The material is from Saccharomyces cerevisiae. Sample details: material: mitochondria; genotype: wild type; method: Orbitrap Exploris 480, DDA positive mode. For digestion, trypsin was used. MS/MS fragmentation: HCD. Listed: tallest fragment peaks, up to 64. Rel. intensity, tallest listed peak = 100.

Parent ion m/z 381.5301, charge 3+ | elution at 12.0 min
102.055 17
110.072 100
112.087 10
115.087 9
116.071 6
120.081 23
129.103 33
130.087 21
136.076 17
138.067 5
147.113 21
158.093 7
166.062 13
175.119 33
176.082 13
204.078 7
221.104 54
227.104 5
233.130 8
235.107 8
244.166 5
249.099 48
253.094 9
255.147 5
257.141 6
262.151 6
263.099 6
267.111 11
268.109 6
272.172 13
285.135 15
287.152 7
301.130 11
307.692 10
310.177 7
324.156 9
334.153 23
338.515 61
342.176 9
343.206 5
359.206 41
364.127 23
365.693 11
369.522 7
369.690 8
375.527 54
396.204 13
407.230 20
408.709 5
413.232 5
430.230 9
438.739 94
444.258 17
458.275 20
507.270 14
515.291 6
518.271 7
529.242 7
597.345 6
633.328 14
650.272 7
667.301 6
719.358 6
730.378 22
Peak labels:
- immonium H, 110.072
- y7(2+), 438.739
- y8(3+), 338.515
- prec-H2O(3+), 375.527
- b2-H2O, 249.099
- y3, 359.206
- y1, 175.119
- immonium F, 120.081
- b3-H2O, 364.127
- b5-H2O(2+), 334.153
- y4, 458.275
- a1, 102.055
- y8(2+), 507.270
- b2, 267.111
- y5(2+), 307.692
- immonium R-NH3, 112.087
- int(HD), 253.094
- y7-NH3(2+), 430.230
- y3-NH3, 342.176
- y1-NH3, 158.093
- int(DFRV), 518.271
- b5-H2O, 667.301
- y5-NH3, 597.345
- y2, 262.151
Proposed peptide: EHDFRVPSR (0.99)
Modifications: none
Formula: C49H75N17O15
Error: +4.9 ppm
Matched intensity: 58%
Protein match: Hexaprenyl pyrophosphate synthase, mitochondrial (COQ1, P18900)
Taxon: Saccharomyces cerevisiae